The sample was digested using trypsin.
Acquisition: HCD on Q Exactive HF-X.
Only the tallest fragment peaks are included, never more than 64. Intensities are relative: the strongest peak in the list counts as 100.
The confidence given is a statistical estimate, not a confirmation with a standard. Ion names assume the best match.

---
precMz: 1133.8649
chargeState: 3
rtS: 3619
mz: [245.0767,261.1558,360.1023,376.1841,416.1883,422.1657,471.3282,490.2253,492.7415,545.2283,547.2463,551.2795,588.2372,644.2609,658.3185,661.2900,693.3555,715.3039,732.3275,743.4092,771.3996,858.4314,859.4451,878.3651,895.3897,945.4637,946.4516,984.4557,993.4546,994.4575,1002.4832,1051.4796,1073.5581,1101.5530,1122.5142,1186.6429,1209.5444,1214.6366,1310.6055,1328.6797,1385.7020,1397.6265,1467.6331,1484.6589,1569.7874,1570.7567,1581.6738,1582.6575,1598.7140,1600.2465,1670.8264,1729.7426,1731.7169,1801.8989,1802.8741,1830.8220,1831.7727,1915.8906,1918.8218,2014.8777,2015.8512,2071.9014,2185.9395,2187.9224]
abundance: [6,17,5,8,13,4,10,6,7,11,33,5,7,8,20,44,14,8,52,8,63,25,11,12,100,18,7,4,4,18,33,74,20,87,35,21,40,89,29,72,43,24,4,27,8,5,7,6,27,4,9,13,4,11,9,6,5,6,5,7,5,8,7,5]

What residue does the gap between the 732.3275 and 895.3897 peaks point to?
Observed difference: 163.0622. Matching residue: tyrosine (Y). Residue mass: 163.0633.

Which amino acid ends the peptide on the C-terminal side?
Lysine, K.

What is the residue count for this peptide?
Residues: 34.

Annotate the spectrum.
261.1558: y2 +NK; 376.1841: y3 +D; 490.2253: y4 +N; 547.2463: y5 +G; 661.2900: y6 +N; 732.3275: y7 +A; 895.3897: y8 +Y; 994.4575: y9 +V; 1051.4796: y10 +G; 1122.5142: y11 +A; 1209.5444: y12 +S; 1310.6055: y13 +T; 1397.6265: y14 +S; 1484.6589: y15 +S; 1598.7140: y16 +N; 1729.7426: y17 +M; 2014.8777: y20 +PST; 2071.9014: y21 +G; 2185.9395: y22 +N; 416.1883: b4; 545.2283: b5 +E; 658.3185: b6 +L; 771.3996: b7 +L; 858.4314: b8 +S; 945.4637: b9 +S; 1002.4832: b10 +G; 1101.5530: b11 +V; 551.2795: b11++; 1214.6366: b12 +I; 1328.6797: b13 +N; 1385.7020: b14 +G; 693.3555: b14++; 1569.7874: b16 +PS; 1670.8264: b17 +T; 644.2609: y6-NH3; 715.3039: y7-NH3; 878.3651: y8-NH3; 1467.6331: y15-NH3; 1581.6738: y16-NH3; 492.7415: b10-H2O++; 743.4092: a7; 1073.5581: a11; 1186.6429: a12; 245.0767: int DE

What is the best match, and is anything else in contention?
RGSDELLSSGVINGPSTMNSSTSAGVYANGNDNK - 0.99

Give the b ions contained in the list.
b4, b5, b6, b7, b8, b9, b10, b11, b12, b13, b14, b16 and b17.